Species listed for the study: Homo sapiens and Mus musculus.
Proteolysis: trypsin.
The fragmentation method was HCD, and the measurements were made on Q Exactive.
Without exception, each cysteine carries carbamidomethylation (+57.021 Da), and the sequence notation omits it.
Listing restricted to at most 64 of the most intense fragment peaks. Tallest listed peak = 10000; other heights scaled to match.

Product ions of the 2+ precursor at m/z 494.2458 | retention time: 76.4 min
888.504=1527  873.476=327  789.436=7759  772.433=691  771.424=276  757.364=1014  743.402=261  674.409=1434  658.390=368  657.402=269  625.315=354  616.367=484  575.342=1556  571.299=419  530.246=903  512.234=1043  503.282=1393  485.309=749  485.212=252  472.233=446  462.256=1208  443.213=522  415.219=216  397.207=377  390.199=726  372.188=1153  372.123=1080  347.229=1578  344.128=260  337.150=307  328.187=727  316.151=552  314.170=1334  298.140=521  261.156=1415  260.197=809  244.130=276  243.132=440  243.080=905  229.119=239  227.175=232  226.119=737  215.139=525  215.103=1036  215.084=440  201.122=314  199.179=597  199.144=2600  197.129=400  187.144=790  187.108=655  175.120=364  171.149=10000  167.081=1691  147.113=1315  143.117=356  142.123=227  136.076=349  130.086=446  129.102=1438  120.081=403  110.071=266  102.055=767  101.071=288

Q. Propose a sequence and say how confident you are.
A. [-17.0265]-QMELLENK, 0.99

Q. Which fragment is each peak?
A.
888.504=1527[unknown]  873.476=327[unknown]  789.436=7759[unknown]  772.433=691[unknown]  771.424=276[unknown]  757.364=1014[unknown]  743.402=261[unknown]  674.409=1434[unknown]  658.390=368[unknown]  657.402=269[unknown]  625.315=354[unknown]  616.367=484[y_5]  575.342=1556[unknown]  571.299=419[unknown]  530.246=903[unknown]  512.234=1043[unknown]  503.282=1393[y_4]  485.309=749[unknown]  485.212=252[b_4]  472.233=446[unknown]  462.256=1208[unknown]  443.213=522[unknown]  415.219=216[unknown]  397.207=377[unknown]  390.199=726[y_3]  372.188=1153[y_3-H2O]  372.123=1080[b_3]  347.229=1578[unknown]  344.128=260[a_3]  337.150=307[unknown]  328.187=727[unknown]  316.151=552[unknown]  314.170=1334[unknown]  298.140=521[unknown]  261.156=1415[y_2]  260.197=809[unknown]  244.130=276[y_2-NH3]  243.132=440[unknown]  243.080=905[b_2]  229.119=239[unknown]  227.175=232[unknown]  226.119=737[unknown]  215.139=525[unknown]  215.103=1036[unknown]  215.084=440[a_2]  201.122=314[unknown]  199.179=597[unknown]  199.144=2600[unknown]  197.129=400[unknown]  187.144=790[unknown]  187.108=655[unknown]  175.120=364[unknown]  171.149=10000[unknown]  167.081=1691[unknown]  147.113=1315[y_1]  143.117=356[unknown]  142.123=227[unknown]  136.076=349[unknown]  130.086=446[y_1-NH3]  129.102=1438[y_1-H2O]  120.081=403[unknown]  110.071=266[unknown]  102.055=767[immonium E]  101.071=288[immonium Q]
Probably mixed in: RWEVADLQPQLK [z=3] - y_2 260.20, b_3 472.23, y_4 485.31, b_4 571.30, b_6 757.36